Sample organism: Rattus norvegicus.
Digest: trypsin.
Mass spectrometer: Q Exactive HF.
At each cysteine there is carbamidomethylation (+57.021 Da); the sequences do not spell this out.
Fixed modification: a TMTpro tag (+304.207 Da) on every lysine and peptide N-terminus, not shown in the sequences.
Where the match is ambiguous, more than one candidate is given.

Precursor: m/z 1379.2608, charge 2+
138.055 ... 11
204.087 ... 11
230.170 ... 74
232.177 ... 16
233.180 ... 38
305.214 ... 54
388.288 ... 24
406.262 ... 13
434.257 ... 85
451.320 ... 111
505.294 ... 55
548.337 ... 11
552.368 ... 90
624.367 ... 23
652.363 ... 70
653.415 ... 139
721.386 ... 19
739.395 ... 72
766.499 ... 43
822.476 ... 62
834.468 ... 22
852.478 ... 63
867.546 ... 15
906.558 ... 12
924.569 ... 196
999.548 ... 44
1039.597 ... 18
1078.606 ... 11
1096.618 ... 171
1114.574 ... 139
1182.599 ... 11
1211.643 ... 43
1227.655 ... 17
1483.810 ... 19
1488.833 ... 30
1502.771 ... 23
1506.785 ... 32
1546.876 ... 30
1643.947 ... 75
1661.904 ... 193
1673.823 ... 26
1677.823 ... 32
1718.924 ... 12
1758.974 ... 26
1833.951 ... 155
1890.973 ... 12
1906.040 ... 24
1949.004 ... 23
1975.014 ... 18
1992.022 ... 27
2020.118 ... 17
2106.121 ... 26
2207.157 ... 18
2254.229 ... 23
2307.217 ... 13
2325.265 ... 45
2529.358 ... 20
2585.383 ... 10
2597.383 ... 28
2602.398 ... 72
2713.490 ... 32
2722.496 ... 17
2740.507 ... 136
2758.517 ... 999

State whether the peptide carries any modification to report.
No, there is none to report.

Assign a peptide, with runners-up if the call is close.
EAFSLFDKDGDGTITTK
P(correct): 0.99

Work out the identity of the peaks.
451.320	y1
552.368	y2
653.415	y3
766.499	y4
867.546	y5
924.569	y6
1039.597	y7
1096.618	y8
1211.643	y9
1643.947	y10
822.476	y10 2+
1758.974	y11
1906.040	y12
434.257	b1
505.294	b2
652.363	b3
739.395	b4
852.478	b5
999.548	b6
1114.574	b7
1546.876	b8
1661.904	b9
1718.924	b10
1833.951	b11
1890.973	b12
1992.022	b13
2307.217	b16
906.558	y6-H2O
1078.606	y8-H2O
721.386	b4-H2O
834.468	b5-H2O
406.262	a1
624.367	a3
548.337	internal DK
305.214	whole tag